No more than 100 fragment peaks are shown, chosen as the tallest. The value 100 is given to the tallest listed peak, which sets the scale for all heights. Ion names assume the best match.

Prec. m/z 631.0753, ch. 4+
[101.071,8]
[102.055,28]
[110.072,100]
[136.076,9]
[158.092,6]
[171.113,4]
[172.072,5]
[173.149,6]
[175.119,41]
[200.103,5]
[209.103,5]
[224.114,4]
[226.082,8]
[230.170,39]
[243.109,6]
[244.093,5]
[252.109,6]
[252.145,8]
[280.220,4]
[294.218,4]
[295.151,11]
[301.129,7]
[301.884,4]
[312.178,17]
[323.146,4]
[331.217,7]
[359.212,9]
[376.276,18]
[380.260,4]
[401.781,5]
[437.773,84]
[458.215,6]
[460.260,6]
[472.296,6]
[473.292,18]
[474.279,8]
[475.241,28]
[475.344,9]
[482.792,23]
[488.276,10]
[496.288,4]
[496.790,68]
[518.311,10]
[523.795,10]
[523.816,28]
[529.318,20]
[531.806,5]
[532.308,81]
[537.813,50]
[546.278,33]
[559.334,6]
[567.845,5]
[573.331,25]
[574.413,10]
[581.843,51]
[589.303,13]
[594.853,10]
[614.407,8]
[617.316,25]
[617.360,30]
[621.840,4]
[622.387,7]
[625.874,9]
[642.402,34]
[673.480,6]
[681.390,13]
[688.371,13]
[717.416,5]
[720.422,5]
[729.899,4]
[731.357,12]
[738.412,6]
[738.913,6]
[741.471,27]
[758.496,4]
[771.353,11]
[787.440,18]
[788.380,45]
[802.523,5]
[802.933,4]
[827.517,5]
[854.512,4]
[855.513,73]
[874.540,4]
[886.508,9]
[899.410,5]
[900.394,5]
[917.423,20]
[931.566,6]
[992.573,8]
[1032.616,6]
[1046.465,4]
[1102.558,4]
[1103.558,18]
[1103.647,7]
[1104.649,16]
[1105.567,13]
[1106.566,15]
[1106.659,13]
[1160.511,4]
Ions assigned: 101.071 is immonium Q | 102.055 is immonium E | 110.072 is immonium H | 136.076 is immonium Y | 158.092 is y(1)-NH3 | 171.113 is internal-LG | 172.072 is internal-GN | 175.119 is y(1) | 200.103 is internal-AQ | 209.103 is internal-HA | 224.114 is internal-NH-CO | 226.082 is internal-NE-H2O | 230.170 is intact tag | 243.109 is internal-QN | 244.093 is internal-NE | 252.109 is internal-NH | 295.151 is y(2)-NH3 | 301.129 is internal-YH | 312.178 is y(2) | 323.146 is internal-NHA | 331.217 is a(1) | 359.212 is b(1) | 458.215 is y(3)-NH3 | 472.296 is b(2) | 475.241 is y(3) | 488.276 is b(7)-NH3++ | 496.790 is b(7)++ | 523.795 is b(8)-NH3++ | 529.318 is b(3) | 532.308 is b(8)++ | 546.278 is y(4) | 573.331 is b(9)-NH3++ | 581.843 is b(9)++ | 614.407 is a(4) | 617.316 is y(5) | 617.360 is b(10)++ | 642.402 is b(4) | 681.390 is b(11)++ | 729.899 is b(12)-NH3++ | 731.357 is y(6) | 738.412 is b(12)++ | 738.913 is b(12)++ M+1 | 741.471 is b(5) | 771.353 is y(7)-NH3 | 788.380 is y(7) | 802.933 is b(13)++ | 827.517 is a(6) | 855.513 is b(6) | 899.410 is y(8)-H2O | 900.394 is y(8)-NH3 | 917.423 is y(8) | 992.573 is b(7) | 1046.465 is y(9) | 1160.511 is y(10)
Call: [TMT6plex]-ELGLVNHAVAQNEEGNAAYHR (99%)
Elemental formula: C105[13C]4H170N33[15N]O35 | Error: +1.9 ppm | Matched intensity: 66% | Backbone bonds with an ion: 20 of 20 | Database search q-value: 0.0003 | Source protein: Enoyl-CoA hydratase domain-containing protein 2, mitochondrial (Echdc2, Q3TLP5) | Species: Mus musculus | Measured neutral mass: 2520.272 Da | Order not shown by the fragments: none

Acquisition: The analysed material came from Mus musculus. Hearts lysed with or without subcellular fractionation, reduced (TCEP), alkylated (CAM), methanol/chloroform precipitated, trypsin digested, TMT 10-plex labelled (adult) or label-free (e9.5), StageTip or high-pH reversed-phase fractionated into 10 fractions, LC-MS/MS on Q Exactive HF. The sample: material: heart; mixed conditions: sexes and strains or genotypes in one TMT set; fraction: 3. Proteolysis: trypsin. Spectra were recorded on Q Exactive HF using HCD fragmentation.